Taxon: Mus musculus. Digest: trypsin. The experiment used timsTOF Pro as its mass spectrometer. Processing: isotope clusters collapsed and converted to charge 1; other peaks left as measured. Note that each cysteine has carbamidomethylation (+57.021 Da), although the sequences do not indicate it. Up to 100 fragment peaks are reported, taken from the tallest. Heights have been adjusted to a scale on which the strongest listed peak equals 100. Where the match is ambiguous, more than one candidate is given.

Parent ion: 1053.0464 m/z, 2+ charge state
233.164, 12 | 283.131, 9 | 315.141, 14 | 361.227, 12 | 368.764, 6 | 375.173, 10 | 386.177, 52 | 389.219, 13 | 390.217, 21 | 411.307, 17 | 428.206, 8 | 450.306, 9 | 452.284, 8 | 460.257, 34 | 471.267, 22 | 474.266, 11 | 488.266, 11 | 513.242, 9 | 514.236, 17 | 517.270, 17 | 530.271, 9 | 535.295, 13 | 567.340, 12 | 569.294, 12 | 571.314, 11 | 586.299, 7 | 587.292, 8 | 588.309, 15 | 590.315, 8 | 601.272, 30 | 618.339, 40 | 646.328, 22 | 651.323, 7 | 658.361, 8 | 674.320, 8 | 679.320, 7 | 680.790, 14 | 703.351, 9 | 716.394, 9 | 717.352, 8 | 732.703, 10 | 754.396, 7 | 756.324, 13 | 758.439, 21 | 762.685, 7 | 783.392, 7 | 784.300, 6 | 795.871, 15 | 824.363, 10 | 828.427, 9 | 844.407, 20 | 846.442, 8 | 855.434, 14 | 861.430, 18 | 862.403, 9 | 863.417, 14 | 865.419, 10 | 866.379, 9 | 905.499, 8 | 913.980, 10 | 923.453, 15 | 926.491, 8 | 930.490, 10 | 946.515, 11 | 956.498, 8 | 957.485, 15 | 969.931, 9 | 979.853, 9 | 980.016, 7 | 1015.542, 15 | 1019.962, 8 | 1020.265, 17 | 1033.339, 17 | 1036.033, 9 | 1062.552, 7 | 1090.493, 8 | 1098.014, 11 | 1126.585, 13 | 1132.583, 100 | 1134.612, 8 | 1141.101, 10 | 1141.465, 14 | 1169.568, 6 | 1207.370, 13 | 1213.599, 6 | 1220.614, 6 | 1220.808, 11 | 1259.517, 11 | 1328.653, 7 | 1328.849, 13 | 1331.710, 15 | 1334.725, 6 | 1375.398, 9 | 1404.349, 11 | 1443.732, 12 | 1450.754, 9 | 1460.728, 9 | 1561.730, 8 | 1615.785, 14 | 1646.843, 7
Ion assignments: y5 (588.309) | y8 (905.499) | y12 (1331.710) | b3 (389.219) | b4 (460.257) | b5 (646.328) | b7 (861.430) | y16-H2O++ (913.980) | b7-NH3 (844.407) | b8-H2O (956.498) | b8-NH3 (957.485) | a2 (233.164) | a3 (361.227) | a5 (618.339)
Ranked matches:
  FIQAWQSLPEFGITHFIA [probable, 85%]
Calculated monoisotopic mass: 2104.0782 Da | Bonds covered: 7 of 17 | Residues whose order the peaks leave open: F1-Q3, L8-E10, F11-I13, T14-A18